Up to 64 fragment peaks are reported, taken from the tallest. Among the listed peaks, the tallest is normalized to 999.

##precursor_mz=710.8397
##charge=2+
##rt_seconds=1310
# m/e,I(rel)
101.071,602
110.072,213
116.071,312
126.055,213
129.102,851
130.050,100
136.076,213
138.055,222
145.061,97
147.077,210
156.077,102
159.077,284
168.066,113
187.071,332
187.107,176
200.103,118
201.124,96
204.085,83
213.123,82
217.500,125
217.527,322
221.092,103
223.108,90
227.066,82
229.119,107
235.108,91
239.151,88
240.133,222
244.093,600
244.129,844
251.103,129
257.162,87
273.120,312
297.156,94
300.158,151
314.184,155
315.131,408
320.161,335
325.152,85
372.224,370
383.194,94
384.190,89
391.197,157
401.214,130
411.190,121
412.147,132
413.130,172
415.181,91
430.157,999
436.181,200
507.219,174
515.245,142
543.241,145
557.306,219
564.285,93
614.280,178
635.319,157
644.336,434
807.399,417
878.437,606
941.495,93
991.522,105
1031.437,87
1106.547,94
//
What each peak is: 101.071: Q immonium; 130.050: y1-17; 136.076: Y immonium; 145.061: internal SG; 147.077: y1; 159.077: a2; 187.071: b2; 200.103: internal AQ; 201.124: internal DI-28; 223.108: internal YS-28; 229.119: internal DI; 235.108: internal AY; 244.093: internal QD; 244.129: y2; 251.103: internal YS; 257.162: internal QK; 273.120: internal SGQ; 300.158: internal DIA; 314.184: internal GQK; 315.131: b3; 372.224: y3; 401.214: internal SGQK; 412.147: b4-18; 413.130: b4-17; 430.157: b4; 436.181: internal YSGQ; 515.245: a5; 543.241: b5; 557.306: y5; 614.280: b6; 644.336: y6; 807.399: y7; 878.437: y8; 991.522: y9; 1031.437: b10-18; 1106.547: y10
Best hit: DAQDIAYSGQKPQ, very high, 99%
Mods: none
Chemical formula: C60H93N17O23
Explained intensity: 66%
Order not fixed by the main ion series: D1-A2, G9-Q10

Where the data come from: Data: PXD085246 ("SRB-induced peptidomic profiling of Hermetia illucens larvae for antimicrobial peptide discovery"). The sample under study is from Hermetia illucens. Whole larvae collected 24 h after injection were ground in liquid nitrogen and lysed in 8 M urea with protease inhibitor, sonicated and centrifuged; peptides were collected by ultrafiltration and analysed by EASY-nLC 1200 nanoLC-MS/MS on a Q Exactive HF-X. Sample conditions: material: whole larvae; time: fifth-instar larvae, 24 h after challenge; treatment: untreated control; extract: 8 M urea lysate, ultrafiltration filtrate (peptides). No digest: the peptides were measured without adding a protease. Note that the data were acquired on Q Exactive HF-X with HCD fragmentation.